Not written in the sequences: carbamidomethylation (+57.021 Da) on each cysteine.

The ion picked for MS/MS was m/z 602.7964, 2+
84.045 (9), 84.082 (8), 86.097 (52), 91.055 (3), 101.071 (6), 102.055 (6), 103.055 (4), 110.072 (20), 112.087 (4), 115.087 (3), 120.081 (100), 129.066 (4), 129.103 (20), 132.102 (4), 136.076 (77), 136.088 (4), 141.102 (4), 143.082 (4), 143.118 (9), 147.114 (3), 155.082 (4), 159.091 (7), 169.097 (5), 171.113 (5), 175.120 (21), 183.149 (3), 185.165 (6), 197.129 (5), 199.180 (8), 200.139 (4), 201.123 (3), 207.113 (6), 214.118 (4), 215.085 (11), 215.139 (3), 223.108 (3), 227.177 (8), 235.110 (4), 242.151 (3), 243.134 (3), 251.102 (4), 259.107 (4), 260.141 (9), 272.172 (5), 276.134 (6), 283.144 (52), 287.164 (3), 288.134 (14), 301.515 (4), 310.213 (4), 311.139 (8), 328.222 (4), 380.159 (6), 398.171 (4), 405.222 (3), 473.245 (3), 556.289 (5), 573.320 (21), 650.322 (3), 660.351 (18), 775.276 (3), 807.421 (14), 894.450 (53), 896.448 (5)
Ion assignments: 175.120 (y1); 573.320 (y5); 287.164 (y5²⁺); 660.351 (y6); 807.421 (y7); 894.450 (y8); 311.139 (b2); 398.171 (b3); 556.289 (y5-NH3); 380.159 (b3-H2O); 283.144 (a2); 141.102 (PA-CO internal); 169.097 (PA internal); 207.113 (SF-CO internal); 223.108 (YS-CO internal); 235.110 (SF internal); 251.102 (YS internal); 112.087 (immonium R-NH3); 120.081 (immonium F); 136.076 (immonium Y)
Candidates: {"FYSFSPAMVR": "99%"}
Mods: none
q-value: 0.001
Cleavage: one end was not made by the enzyme
Order not fixed by the main ion series: F1-Y2, P6-V9

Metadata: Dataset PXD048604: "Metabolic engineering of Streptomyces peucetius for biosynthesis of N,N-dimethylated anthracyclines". Origin (species): Streptomyces peucetius subsp. caesius. enzyme=trypsin. For these measurements the instrument was Q Exactive HF and fragmentation was done by HCD.